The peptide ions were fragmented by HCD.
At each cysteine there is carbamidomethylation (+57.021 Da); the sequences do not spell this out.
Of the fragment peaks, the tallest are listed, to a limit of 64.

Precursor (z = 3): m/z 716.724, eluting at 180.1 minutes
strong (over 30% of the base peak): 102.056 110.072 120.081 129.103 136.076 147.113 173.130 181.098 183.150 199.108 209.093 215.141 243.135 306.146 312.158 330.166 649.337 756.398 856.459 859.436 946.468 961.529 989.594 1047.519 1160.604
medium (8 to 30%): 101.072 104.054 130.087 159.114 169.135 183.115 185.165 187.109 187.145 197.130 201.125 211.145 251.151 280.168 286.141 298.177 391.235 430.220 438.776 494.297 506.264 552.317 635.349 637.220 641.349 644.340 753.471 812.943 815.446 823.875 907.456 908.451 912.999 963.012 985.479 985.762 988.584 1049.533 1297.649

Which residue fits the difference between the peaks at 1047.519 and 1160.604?
The residue matching the gap of 113.085 is leucine or isoleucine (L/I), residue mass 113.084.

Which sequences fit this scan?
EPPLSLTIHLTSPVVREEM
Estimated probability: 99%
Other contenders: none close

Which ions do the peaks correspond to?
859.436 y7; 430.220 y7(2+); 946.468 y8; 1047.519 y9; 1160.604 y10; 1297.649 y11; 649.337 y11(2+); 756.398 y13(2+); 812.943 y14(2+); 856.459 y15(2+); 912.999 y16(2+); 961.529 y17(2+); 641.349 y17(3+); 209.093 b2-H2O; 306.146 b3-H2O; 506.264 b5-H2O; 102.056 a1; 199.108 a2; 169.135 internal-PV-CO; 173.130 internal-LS-CO; 183.115 internal-LS-H2O; 183.150 internal-PL-CO; 187.145 internal-LT-CO; 197.130 internal-PV; 201.125 internal-LS; 211.145 internal-PL; 215.141 internal-LT; 251.151 internal-IH; 280.168 internal-PLS-H2O; 286.141 internal-TSP; 298.177 internal-PLS; 104.054 imm(M); 110.072 imm(H)